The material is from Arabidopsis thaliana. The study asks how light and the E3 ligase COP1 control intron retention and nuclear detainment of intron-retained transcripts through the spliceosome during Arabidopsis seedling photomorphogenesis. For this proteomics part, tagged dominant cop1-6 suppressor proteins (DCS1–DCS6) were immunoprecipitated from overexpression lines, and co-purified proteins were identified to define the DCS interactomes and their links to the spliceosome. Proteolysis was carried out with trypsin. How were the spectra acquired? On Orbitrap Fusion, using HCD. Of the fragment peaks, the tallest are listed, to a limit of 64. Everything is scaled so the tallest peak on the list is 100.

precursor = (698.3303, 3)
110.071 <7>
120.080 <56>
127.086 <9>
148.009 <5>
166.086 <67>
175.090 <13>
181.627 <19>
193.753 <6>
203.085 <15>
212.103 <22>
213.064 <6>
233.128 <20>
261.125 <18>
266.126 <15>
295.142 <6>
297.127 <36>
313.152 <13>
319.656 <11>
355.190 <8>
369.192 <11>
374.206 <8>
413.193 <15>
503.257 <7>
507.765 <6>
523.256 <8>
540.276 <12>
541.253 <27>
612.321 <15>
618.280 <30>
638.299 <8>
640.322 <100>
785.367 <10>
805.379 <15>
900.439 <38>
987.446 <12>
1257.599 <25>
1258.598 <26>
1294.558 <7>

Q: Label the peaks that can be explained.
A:
640.322,b6
166.086,y1
120.080,Imm-F
900.439,b8
297.127,y2
618.280,internal PYLED
541.253,b5
1258.598,b11 M+1
1257.599,b11
212.103,internal PN
233.128,internal PY-CO
261.125,internal PY
203.085,internal AM
266.126,b3
805.379,b15-NH3++
413.193,b4
313.152,internal PNT
175.090,internal AM-CO
540.276,internal PNTGVA
369.192,b7++
785.367,b14++
374.206,internal PYL
110.071,Imm-H
295.142,internal PNT-H2O

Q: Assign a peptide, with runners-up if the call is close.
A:
1. AGHFQVPYLEDPNTGVAMF	99%